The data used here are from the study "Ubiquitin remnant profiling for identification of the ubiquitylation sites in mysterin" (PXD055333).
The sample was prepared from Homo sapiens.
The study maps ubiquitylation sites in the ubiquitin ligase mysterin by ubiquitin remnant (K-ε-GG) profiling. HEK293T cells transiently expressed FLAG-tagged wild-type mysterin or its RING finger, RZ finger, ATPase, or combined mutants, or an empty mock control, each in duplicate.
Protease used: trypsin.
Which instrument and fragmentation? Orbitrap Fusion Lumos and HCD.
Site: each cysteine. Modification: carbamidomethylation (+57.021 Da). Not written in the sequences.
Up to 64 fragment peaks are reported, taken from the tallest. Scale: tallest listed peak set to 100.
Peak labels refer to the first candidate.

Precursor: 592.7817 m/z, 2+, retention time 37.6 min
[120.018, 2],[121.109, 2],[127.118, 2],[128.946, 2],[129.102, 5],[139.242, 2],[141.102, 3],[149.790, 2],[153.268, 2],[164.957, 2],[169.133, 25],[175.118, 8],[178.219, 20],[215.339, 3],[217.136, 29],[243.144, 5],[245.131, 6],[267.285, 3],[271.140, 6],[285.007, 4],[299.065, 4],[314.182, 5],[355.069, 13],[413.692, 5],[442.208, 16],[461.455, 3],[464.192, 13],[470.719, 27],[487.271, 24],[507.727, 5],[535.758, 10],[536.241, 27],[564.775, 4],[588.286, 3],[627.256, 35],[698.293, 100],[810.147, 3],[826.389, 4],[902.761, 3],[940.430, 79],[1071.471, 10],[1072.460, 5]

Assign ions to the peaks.
y1 +R: 175.118
y3 +CE: 464.192
y4 +Y: 627.256
y5 +A: 698.293
y6 +K(+114.04): 940.430
y6^2: 470.719
y7 +M: 1071.471
y7^2: 536.241
b2 +LM: 245.131
b3 +K(+114.04): 487.271
a2: 217.136
internal K(+114.04)A: 314.182

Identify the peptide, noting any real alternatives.
  LMK(+114.04)AYCER: high

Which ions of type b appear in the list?
b2 and b3.